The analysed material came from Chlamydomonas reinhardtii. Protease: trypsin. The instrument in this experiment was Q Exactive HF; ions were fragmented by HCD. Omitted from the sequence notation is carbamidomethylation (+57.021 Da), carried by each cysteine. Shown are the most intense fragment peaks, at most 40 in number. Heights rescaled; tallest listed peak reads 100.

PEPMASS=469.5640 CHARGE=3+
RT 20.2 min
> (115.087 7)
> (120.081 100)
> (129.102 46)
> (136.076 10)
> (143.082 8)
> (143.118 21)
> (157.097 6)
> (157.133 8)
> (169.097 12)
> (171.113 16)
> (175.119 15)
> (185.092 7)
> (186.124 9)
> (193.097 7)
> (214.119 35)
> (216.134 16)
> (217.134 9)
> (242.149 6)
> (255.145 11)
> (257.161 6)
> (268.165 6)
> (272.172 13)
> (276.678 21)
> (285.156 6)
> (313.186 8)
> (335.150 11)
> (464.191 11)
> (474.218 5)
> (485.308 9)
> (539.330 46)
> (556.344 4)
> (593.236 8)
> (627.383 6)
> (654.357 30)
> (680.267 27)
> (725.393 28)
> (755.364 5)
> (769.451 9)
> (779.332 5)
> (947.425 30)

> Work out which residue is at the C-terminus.
R (arginine).

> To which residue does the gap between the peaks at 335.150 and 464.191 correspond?
Gap 129.041: glutamate (E), residue mass 129.043.

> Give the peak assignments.
120.081 → F immonium
947.425 → y8
680.267 → y5
175.119 → y1
335.150 → y2
464.191 → y3
217.134 → a2
313.186 → internal PSK
593.236 → y4
268.165 → internal PAV
474.218 → y8 2+
779.332 → y6

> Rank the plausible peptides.
FPSKPAVSEECR (0.99)

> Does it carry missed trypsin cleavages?
The peptide contains none.

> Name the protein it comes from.
Phototropin (PHOT, Q8LPD9), residues 671 to 682.